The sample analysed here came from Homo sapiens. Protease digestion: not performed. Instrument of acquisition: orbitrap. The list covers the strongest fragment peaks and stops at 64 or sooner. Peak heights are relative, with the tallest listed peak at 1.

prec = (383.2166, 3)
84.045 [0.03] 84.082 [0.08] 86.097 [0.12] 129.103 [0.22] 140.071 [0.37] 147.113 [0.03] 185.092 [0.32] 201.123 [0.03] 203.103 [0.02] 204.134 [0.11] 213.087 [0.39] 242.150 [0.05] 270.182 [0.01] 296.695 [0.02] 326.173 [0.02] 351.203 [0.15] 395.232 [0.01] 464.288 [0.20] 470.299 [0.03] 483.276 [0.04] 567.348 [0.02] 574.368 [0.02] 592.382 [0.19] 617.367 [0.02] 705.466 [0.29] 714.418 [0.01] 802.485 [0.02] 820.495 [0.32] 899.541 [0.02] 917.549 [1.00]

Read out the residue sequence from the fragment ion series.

In neutral form, the 3+ precursor at m/z 383.2166 has a mass of 1146.628 Da.

y series from the C-terminal end, starting value H2O + H+ (19.018):
y1 147.113: +128.095 = K
y2 204.134: +57.021 = G
y3 351.203: +147.069 = F
y4 464.288: +113.085 = L/I
y5 592.382: +128.094 = K
y6 705.466: +113.084 = L/I
y7 820.495: +115.029 = D
y8 917.549: +97.054 = P
Delta mass, final y ion to intact peptide (MH+): 230.09 = tentatively E + T, order unknown

So far the sequence reads <230.09>PDLKLFGK, with masses in place of the unread parts. L is written for L/I.

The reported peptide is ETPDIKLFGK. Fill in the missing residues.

The gap of 230.09 is ET, calculated 230.090.
The peptide's calculated mass is 1146.628 Da.

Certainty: near certain
Fragment annotation: 84.045 = imm E-H2O; 84.082 = imm K-NH3; 86.097 = imm L/I; 129.103 = y1-H2O; 147.113 = y1; 203.103 = a2; 204.134 = y2; 213.087 = b2-H2O; 296.695 = y5 2+; 326.173 = internal-PDI; 351.203 = y3; 464.288 = y4; 470.299 = internal-DIKL; 567.348 = internal-PDIKL; 592.382 = y5; 705.466 = y6; 714.418 = internal-PDIKLF; 802.485 = y7-H2O; 820.495 = y7; 899.541 = y8-H2O; 917.549 = y8